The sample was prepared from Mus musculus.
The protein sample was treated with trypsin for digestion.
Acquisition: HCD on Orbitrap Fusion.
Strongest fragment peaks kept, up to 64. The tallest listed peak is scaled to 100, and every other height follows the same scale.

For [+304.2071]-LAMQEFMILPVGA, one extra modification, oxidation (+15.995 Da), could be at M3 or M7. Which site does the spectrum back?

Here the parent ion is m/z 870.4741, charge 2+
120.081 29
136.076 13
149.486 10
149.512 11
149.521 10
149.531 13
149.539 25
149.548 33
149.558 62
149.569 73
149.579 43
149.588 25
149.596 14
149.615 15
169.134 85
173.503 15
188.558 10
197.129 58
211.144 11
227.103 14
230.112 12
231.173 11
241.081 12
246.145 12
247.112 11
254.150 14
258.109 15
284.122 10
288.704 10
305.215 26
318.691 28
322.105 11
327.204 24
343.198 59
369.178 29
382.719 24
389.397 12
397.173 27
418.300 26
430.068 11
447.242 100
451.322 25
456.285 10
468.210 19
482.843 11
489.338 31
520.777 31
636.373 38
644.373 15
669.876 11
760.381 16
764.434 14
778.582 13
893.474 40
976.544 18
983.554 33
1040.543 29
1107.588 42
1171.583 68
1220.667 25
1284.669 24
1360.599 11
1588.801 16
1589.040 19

What is seen for b3 at 636.373, b5 at 893.474 and b6 at 1040.543 fits M3 and does not fit M7. site: M3 | peptide: [+304.2071]-LAM[+15.9949]QEFMILPVGA.

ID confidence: almost certain
Annotation:
1171.58	b7
343.20	y4
1107.59	b7-CH4SO
893.47	b5
636.37	b3
489.34	b2
1040.54	b6
120.08	F immonium
418.30	b1
305.22	intact tag
1220.67	b8-CH4SO
1284.67	b8
976.54	b6-CH4SO
254.15	internal PVG
764.43	b4
246.15	y3
456.29	y5